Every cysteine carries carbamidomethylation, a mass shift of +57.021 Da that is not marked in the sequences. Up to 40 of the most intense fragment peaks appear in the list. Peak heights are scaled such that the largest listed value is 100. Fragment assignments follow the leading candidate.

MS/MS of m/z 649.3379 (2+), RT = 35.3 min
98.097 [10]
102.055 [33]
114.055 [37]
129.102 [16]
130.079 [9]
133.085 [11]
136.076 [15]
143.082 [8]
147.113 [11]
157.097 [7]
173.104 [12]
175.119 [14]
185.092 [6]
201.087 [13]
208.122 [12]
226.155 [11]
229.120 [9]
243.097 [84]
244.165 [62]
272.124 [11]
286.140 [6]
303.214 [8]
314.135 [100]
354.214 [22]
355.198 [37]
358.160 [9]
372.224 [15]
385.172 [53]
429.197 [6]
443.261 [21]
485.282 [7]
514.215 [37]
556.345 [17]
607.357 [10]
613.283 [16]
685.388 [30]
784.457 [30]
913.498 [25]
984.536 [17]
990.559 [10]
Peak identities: 147.113: y_1+; 244.165: y_2+; 372.224: y_3+; 443.261: y_4+; 556.345: y_5+; 685.388: y_6+; 784.457: y_7+; 913.498: y_8+; 984.536: y_9+; 114.055: b_1+; 243.097: b_2+; 314.135: b_3+; 385.172: b_4+; 514.215: b_5+; 613.283: b_6+; 129.102: y_1-H2O+; 226.155: y_2-H2O+; 354.214: y_3-H2O+; 355.198: y_3-NH3+; 286.140: a_3+; 143.082: internal AA; 201.087: internal EA; 229.120: internal EV; 272.124: internal EAA; 358.160: internal EVE; 429.197: internal AEVE; 102.055: immonium E
Proposed sequence: [Acetyl]-AEAAEVEIAQPK - almost certain, 99%
Modifications: acetylation on the N-terminus
Formula: C56H92N14O21
Monoisotopic mass: 1296.6561 Da
Mass error: +3.9 ppm
Protein: 40S ribosomal protein S15 (LOC112289623, A0A2K1JQ26)
Position in protein: 2-13
Order taken from the database: none

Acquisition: The study examines the role of acylamino acid-releasing enzymes (AARE), proteases acting on oxidized proteins, in plant ageing in the moss Physcomitrella and in Arabidopsis. Proteomics here covers immunoprecipitations of Citrine-tagged PpAARE isoforms from Physcomitrella protonema to identify the tagged protein and its interaction partners, including other AARE isoforms. Protonema extracts; anti-GFP (GFP-Trap) immunoprecipitation of Citrine-tagged AARE; SDS-PAGE band excision or on-bead trypsin digestion, C18 StageTips; nanoLC-MS/MS on Orbitrap Q Exactive Plus; Mascot and MaxQuant label-free quantification. Recorded for this sample: organism: Physcomitrella patens. The digesting enzyme was trypsin.